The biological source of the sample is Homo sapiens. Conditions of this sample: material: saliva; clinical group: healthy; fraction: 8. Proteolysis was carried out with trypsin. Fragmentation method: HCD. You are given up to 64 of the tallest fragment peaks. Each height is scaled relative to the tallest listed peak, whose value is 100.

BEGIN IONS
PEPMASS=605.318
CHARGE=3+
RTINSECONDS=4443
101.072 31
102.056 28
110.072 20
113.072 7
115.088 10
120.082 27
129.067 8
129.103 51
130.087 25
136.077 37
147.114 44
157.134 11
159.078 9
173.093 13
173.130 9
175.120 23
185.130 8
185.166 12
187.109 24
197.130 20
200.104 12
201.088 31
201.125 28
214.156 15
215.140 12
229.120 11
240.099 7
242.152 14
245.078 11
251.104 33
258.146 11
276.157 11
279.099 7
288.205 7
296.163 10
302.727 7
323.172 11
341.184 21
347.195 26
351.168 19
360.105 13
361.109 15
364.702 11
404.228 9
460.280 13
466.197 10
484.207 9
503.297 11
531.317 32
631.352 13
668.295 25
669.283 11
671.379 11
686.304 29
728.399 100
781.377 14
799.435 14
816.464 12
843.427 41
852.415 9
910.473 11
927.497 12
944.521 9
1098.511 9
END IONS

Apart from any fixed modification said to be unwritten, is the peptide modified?
Modified: yes (citrullination on R11).

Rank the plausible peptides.
QLAEEDLAQQR(cit)ALAEK (strong, 95%)

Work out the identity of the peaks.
{"101.072": "a1", "102.056": "Imm-E", "129.103": "y1-H2O", "130.087": "y1-NH3", "147.114": "y1", "214.156": "a2", "242.152": "b2", "258.146": "y2-H2O", "276.157": "y2", "296.163": "b3-NH3", "347.195": "y3", "460.280": "y4", "531.317": "y5", "668.295": "b6-H2O", "669.283": "b6-NH3", "671.379": "y6-NH3", "686.304": "b6", "781.377": "b7-H2O", "799.435": "y7-NH3", "816.464": "y7", "852.415": "b8-H2O", "927.497": "y8-NH3", "944.521": "y8"}

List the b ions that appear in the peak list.
b2 and b6.

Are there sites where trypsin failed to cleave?
It has none.

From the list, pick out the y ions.
y1, y2, y3, y4, y5, y7 and y8.